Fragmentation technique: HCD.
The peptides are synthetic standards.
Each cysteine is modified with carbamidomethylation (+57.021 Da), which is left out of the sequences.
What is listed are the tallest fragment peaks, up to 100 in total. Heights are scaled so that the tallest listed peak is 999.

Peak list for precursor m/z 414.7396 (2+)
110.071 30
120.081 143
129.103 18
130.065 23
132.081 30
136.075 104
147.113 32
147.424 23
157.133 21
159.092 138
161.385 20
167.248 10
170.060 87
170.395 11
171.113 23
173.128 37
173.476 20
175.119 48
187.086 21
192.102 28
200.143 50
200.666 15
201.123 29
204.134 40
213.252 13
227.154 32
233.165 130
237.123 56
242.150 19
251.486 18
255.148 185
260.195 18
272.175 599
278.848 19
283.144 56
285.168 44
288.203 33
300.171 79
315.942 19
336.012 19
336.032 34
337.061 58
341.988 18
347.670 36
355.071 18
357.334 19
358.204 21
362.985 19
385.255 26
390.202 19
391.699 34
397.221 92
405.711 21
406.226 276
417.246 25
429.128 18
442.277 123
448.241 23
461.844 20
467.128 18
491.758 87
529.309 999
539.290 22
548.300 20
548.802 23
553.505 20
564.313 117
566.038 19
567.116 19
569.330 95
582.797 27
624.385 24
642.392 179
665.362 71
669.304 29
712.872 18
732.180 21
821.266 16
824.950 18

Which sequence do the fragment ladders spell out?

Precursor: m/z 414.7396; charge: 2+; neutral mass: 827.465 Da.

y ladder, read from the C-terminal end, beginning with water plus a proton (19.018):
y1 175.119: +156.101 = R
y3 385.255: +210.136 = maybe L/I + P; order not shown
y4 442.277: +57.022 = G
y5 529.309: +87.032 = S
y6 642.392: +113.083 = L/I
The last y ion falls 186.08 short of MH+, which corresponds to W

The steps fix WLSG{210.136}R, where a mass stands for residues that they leave open. Read L as L or I.

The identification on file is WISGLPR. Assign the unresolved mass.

Gap 210.136 -> LP (210.137)
Total: 827.465 Da calculated, 827.465 Da from the precursor.

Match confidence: 99%
Peak labels: 175.119: y1, 385.255: y3, 442.277: y4, 529.309: y5, 642.392: y6, 300.171: b2, 255.148: y2-NH3, 624.385: y6-H2O, 406.226: prec-NH3++, 171.113: int GL, 173.128: int IS-CO, 201.123: int IS, 159.092: W immonium